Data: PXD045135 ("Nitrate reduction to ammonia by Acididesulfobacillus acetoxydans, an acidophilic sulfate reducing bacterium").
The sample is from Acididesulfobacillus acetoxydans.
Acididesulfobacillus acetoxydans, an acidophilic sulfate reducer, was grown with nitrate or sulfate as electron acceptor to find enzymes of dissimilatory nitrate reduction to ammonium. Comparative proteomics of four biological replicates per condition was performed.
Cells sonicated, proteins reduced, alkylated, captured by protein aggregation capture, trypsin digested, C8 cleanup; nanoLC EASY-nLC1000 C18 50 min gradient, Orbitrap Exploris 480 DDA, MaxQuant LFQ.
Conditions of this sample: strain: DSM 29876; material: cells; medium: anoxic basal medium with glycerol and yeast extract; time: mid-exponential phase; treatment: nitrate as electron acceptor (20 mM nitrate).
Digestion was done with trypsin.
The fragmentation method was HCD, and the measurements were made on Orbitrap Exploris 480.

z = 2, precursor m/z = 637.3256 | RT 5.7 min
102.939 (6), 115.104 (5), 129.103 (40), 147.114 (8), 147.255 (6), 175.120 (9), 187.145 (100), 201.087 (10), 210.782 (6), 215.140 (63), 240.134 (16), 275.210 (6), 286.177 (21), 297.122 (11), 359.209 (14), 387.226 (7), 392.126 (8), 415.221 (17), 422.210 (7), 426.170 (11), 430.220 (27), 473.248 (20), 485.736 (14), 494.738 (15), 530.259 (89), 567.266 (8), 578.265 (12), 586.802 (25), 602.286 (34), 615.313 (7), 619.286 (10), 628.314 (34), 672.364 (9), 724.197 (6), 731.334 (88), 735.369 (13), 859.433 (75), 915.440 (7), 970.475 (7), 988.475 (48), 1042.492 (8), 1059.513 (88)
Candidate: TLAEKEENPSR, probability 99%
PTMs: none | Elemental formula: C52H88N16O21 | Theoretical neutral mass: 1272.6310 Da | Precursor mass error: +4.4 ppm | Bond coverage: 9 of 10 | Organism: Acididesulfobacillus acetoxydans | Neutral mass: 1272.637 Da | Order taken from the database: P9-S10
Annotated peaks:
| m/z | ion |
|---|---|
| 175.12 | y1 |
| 187.15 | a2 |
| 201.09 | internal-AE |
| 215.14 | b2 |
| 286.18 | b3 |
| 359.21 | y3 |
| 387.23 | a4 |
| 415.22 | b4 |
| 430.22 | y7^2 |
| 473.25 | y4 |
| 485.74 | y8-H2O^2 |
| 494.74 | y8^2 |
| 530.26 | y9^2 |
| 586.80 | y10^2 |
| 602.29 | y5 |
| 672.36 | b6 |
| 731.33 | y6 |
| 859.43 | y7 |
| 915.44 | b8 |
| 988.48 | y8 |
| 1042.49 | y9-NH3 |
| 1059.51 | y9 |